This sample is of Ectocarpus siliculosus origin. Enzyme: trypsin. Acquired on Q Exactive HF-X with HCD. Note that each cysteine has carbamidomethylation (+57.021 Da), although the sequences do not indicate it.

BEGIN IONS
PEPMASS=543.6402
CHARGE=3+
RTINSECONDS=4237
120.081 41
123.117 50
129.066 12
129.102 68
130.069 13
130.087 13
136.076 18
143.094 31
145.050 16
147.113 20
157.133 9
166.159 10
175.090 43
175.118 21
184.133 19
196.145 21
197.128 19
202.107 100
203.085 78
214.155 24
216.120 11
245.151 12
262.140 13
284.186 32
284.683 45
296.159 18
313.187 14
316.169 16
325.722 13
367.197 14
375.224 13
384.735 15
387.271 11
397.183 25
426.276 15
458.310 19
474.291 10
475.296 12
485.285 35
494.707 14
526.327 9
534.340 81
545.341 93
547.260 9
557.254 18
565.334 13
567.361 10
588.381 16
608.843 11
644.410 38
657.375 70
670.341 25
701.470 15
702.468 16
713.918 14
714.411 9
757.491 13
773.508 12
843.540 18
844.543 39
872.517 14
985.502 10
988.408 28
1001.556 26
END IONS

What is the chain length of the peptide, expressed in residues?
Residue count: 15.

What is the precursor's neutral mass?
With 1.00728 as the proton mass, (m/z − 1.00728) × 3 = 1627.899 Da.

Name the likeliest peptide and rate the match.
MALPSKEDIVSAVLR (confidence 99%)

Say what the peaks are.
545.341 [y5], 203.085 [b2], 657.375 [y12++], 175.090 [a2], 644.410 [y6], 1001.556 [y9], 670.341 [PSKEDI internal], 175.118 [y1], 458.310 [y4], 557.254 [PSKED internal], 316.169 [b3], 872.517 [y8], 713.918 [y13++], 313.187 [PSK internal], 565.334 [y10++], 757.491 [y7], 608.843 [y11++], 387.271 [y3], 985.502 [b9]